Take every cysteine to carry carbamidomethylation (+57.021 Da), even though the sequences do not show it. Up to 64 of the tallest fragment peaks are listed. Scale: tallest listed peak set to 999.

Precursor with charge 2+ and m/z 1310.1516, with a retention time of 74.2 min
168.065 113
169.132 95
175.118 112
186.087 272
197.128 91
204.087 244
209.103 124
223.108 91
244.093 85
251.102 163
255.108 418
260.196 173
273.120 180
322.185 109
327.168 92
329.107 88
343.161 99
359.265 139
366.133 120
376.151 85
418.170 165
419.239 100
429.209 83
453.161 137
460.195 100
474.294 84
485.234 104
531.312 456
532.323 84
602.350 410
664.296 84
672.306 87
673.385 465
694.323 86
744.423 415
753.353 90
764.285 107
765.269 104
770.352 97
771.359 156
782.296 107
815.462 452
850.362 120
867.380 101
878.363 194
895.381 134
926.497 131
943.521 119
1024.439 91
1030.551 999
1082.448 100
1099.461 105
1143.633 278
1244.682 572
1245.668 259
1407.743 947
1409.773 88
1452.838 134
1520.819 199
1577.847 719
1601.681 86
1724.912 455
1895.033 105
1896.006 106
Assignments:
b(2)	186.087
internal-SY-CO	223.108
internal-AGD	244.093
internal-SY	251.102
b(3)-H2O	255.108
y(2)	260.196
b(3)	273.120
internal-AGDV	343.161
y(3)	359.265
b(4)-H2O	418.170
internal-SYSD	453.161
y(4)	474.294
y(5)	531.312
y(6)	602.350
y(7)	673.385
y(8)	744.423
b(8)-H2O	764.285
b(8)-NH3	765.269
b(8)	782.296
y(9)	815.462
a(9)	867.380
b(9)	895.381
y(10)-NH3	926.497
y(10)	943.521
b(10)-H2O	1024.439
y(11)	1030.551
b(11)-NH3	1082.448
b(11)	1099.461
y(12)	1143.633
y(13)	1244.682
y(14)	1407.743
y(15)	1520.819
y(16)	1577.847
y(17)	1724.912
y(19)	1895.033
Candidates: {"NASYSDSGLFGIYTISQAAAAGDVIK": "99%"}
Modifications: none; Formula: C116H179N29O40; Monoisotopic mass: 2618.2864 Da; Intensity explained: 74%; Cleavages seen: 20 of 25; Precursor neutral mass: 2618.289 Da; Order not fixed by the main ion series: N1-A2, Y4-S7, I25-K26

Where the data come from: Species sampled: Zalophus californianus. Sample details: material: cerebrospinal fluid; setting: stranded animals in rehabilitation, collected post-mortem. Digestion: trypsin. These spectra were measured on Orbitrap Fusion Lumos.